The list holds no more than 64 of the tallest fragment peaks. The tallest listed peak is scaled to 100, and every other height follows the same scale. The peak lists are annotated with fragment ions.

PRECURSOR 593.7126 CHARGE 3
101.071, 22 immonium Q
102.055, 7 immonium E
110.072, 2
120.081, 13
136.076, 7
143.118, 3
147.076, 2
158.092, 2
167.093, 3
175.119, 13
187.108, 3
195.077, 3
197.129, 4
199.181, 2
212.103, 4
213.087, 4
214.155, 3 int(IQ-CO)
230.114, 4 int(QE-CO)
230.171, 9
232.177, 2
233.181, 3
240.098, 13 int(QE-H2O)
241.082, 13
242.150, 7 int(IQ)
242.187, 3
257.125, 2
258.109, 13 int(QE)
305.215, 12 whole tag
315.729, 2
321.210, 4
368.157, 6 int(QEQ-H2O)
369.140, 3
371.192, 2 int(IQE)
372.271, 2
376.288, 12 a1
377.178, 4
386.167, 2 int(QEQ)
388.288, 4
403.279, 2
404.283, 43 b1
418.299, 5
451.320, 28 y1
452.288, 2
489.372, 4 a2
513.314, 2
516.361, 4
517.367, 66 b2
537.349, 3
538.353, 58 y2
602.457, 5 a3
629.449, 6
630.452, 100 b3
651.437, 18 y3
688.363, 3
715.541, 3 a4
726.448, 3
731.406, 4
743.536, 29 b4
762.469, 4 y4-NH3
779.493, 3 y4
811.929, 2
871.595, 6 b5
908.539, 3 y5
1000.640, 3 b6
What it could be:
1) (tmtpro)-VILIQEQLSK(tmtpro) (99%)
Mods: a TMTpro tag on the N-terminus and a TMTpro tag on K10 | Chemical formula: C69[13C]14H145N15[15N]4O22 | Intensity explained: 75% | Bonds covered: 9 of 9 | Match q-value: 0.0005 | Source protein: DNA-directed RNA polymerase III subunit RPC2 (POLR3B, Q9NW08) | Residues: 177-186 | Residues the ladder does not order: none

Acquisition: Biological source: Homo sapiens. Recorded for this sample: strain: HEK293; material: cells; fraction: 18. Protease: trypsin. Fragment spectra were generated by HCD and measured on Q Exactive.